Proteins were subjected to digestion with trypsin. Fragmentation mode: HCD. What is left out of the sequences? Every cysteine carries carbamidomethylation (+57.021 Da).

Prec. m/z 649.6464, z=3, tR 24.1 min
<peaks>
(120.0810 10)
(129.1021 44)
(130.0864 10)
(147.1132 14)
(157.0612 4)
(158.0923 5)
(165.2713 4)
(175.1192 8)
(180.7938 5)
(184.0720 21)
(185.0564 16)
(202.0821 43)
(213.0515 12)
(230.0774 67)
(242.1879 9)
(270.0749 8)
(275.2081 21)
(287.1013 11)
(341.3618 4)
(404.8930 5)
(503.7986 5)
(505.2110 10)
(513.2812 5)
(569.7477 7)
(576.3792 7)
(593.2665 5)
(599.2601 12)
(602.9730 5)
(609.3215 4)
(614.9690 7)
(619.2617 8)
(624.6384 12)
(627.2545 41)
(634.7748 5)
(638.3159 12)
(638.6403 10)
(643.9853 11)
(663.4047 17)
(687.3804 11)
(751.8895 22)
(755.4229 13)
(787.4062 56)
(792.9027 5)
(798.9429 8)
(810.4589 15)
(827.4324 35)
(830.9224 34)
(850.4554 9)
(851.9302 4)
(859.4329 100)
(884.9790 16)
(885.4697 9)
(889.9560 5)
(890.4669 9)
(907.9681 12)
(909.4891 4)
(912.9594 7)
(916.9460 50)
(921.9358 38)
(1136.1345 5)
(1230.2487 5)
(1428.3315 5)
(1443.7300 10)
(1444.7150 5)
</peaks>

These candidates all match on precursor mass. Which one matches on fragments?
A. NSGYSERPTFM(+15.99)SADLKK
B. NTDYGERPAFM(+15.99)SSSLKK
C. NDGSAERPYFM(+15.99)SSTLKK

C
b and y ions with a match: 4 for A, 3 for B and 11 for C.

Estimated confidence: almost certain, 99%
Fragment ions: 859.4329 y15^2+; 230.0774 b2; 787.4062 y13^2+; 916.9460 y16^2+; 129.1021 y1-H2O; 202.0821 a2; 827.4324 y15-CH4SO^2+; 830.9224 y14^2+; 751.8895 y12^2+; 275.2081 y2; 663.4047 y6; 147.1132 y1; 213.0515 b2-NH3; 287.1013 b3; 120.0810 F immonium; 130.0864 y1-NH3; 242.1879 int LK; 270.0749 b3-NH3; 609.3215 y10^2+